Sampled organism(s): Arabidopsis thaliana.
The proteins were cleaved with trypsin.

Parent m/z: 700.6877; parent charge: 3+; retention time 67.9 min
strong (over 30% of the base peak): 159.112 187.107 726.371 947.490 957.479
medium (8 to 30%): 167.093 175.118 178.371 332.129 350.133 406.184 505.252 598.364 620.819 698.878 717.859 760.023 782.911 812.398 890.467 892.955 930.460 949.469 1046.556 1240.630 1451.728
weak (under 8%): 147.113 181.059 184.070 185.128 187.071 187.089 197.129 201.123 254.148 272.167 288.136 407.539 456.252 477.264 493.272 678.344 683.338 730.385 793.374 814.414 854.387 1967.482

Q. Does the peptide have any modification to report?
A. Yes - carbamidomethylation on H9.

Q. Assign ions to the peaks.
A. y12++ 726.37 | a2 159.11 | y8 947.49 | y16++ 957.48 | b2 187.11 | y13++ 782.91 | y15++ 892.96 | y1 175.12 | y5 598.36 | y9 1046.56 | y12-NH3++ 717.86 | y12 1451.73 | y10++ 620.82 | int(EGY) 350.13 | int(PNH(cam)V) 505.25 | y7 890.47 | int(PNH(cam)) 406.18 | y10 1240.63 | y8-NH3 930.46 | int(EG) 187.07 | int(PV) 197.13

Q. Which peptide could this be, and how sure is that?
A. SVEGYIPNH(cam)VGYEPVVQR
Confidence in the match: 90%

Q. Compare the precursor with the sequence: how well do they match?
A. The calculated m/z equals 700.6885; accordingly, the error equals -1.1 ppm.

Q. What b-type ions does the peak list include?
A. b2.

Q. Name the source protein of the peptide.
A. Zinc finger CCCH domain-containing protein 17 (At2g02160, Q9ZUM0), residues 206 to 223; number of other genes with the same peptide: 4.

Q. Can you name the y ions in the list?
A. y1, y5, y7, y8, y9, y10, y12, y13, y15 and y16.